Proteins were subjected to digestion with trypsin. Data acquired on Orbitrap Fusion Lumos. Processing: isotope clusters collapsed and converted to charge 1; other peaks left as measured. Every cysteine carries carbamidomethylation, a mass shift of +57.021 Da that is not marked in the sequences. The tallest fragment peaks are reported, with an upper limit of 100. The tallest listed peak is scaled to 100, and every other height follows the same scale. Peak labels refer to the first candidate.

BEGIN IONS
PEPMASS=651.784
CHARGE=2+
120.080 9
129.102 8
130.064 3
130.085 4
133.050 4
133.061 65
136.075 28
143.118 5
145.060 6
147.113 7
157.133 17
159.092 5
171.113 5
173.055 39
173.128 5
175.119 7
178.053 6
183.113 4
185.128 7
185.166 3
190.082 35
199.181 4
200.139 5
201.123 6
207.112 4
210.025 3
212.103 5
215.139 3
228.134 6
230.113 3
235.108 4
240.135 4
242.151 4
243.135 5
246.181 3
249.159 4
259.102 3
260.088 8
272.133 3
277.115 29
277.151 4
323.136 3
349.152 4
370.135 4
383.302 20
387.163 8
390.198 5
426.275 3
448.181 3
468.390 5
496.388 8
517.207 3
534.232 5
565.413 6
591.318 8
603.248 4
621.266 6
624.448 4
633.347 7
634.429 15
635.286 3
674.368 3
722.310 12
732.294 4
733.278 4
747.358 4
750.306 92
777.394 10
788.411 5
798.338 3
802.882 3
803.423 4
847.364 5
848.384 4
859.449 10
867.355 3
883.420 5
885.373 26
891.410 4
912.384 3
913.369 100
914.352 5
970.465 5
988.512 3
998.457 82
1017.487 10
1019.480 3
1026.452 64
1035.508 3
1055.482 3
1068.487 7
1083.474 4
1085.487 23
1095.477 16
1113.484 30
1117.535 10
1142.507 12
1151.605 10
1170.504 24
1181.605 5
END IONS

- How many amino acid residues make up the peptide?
  11 amino acid residues.

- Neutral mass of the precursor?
  Neutral mass: 1301.553 Da; formula: (m/z − 1.00728) × 2.

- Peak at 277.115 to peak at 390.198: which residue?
  The distance between the peaks is 113.083, which fits the residue mass of leucine or isoleucine (L/I), 113.084.

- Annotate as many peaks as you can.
  133.061 is y1 +N, 190.082 is y2 +G, 277.115 is y3 +S, 390.198 is y4 +L, 272.133 is b2 +DR, 387.163 is b3 +D, 534.232 is b4 +F, 621.266 is b5 +S, 750.306 is b6 +E, 913.369 is b7 +Y, 1026.452 is b8 +L, 1113.484 is b9 +S, 1170.504 is b10 +G, 173.055 is y2-NH3, 259.102 is y3-H2O, 260.088 is y3-NH3, 370.135 is b3-NH3, 517.207 is b4-NH3, 603.248 is b5-H2O, 732.294 is b6-H2O, 733.278 is b6-NH3, 448.181 is b7-H2O++, 1095.477 is b9-H2O, 722.310 is a6, 885.373 is a7, 998.457 is a8, 1085.487 is a9, 1142.507 is a10, 145.060 is internal-SG, 173.128 is internal-LS-CO, 183.113 is internal-LS-H2O, 201.123 is internal-LS, 207.112 is internal-FS-CO, 235.108 is internal-FS, 120.080 is imm(F), 136.075 is imm(Y)

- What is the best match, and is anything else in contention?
  DRDFSEYLSGN
How sure: 99%

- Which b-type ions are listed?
  b2, b3, b4, b5, b6, b7, b8, b9 and b10.

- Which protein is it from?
  RNA-binding motif protein, Y chromosome, family 9 (Rbmyf9, Q60990), residues 256 to 266; number of other genes with the same peptide: 4.

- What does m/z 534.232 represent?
  What appears at m/z 534.232 is b4, namely the first 4 residues (DRDF), charge 1+.